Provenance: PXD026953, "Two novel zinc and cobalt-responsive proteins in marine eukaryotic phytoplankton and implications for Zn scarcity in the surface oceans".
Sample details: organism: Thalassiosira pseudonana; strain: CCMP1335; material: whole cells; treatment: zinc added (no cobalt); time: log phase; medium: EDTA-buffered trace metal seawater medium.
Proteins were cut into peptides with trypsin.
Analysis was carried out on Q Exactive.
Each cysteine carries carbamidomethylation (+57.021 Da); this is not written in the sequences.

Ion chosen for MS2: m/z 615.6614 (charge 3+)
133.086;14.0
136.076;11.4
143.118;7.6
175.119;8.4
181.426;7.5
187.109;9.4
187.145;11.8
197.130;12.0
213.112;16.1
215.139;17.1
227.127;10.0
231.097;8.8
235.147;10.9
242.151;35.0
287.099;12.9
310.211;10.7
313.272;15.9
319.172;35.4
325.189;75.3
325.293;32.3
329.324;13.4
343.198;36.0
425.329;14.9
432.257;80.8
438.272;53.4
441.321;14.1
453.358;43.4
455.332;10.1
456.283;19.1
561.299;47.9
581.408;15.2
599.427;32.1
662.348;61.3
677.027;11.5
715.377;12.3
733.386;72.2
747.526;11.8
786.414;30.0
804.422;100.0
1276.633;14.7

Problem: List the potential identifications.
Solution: GAITIIGGGDSVAATELSGR
Probability: 0.99

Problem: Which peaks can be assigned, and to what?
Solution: [(175.119, "y(1)"), (187.109, "internal SV"), (187.145, "internal IT-CO"), (197.130, "internal IT-H2O"), (215.139, "internal IT"), (231.097, "internal TE"), (242.151, "b(3)"), (287.099, "internal GGGD"), (319.172, "y(3)"), (325.189, "b(4)-H2O"), (343.198, "b(4)"), (432.257, "y(4)"), (438.272, "b(5)-H2O"), (456.283, "b(5)"), (561.299, "y(5)"), (662.348, "y(6)"), (715.377, "y(7)-H2O"), (733.386, "y(7)"), (786.414, "y(8)-H2O"), (804.422, "y(8)")]

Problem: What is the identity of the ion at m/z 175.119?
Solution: It is y(1) at m/z 175.119: the last residue (R), charge 1+.

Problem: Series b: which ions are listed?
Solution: b3, b4 and b5.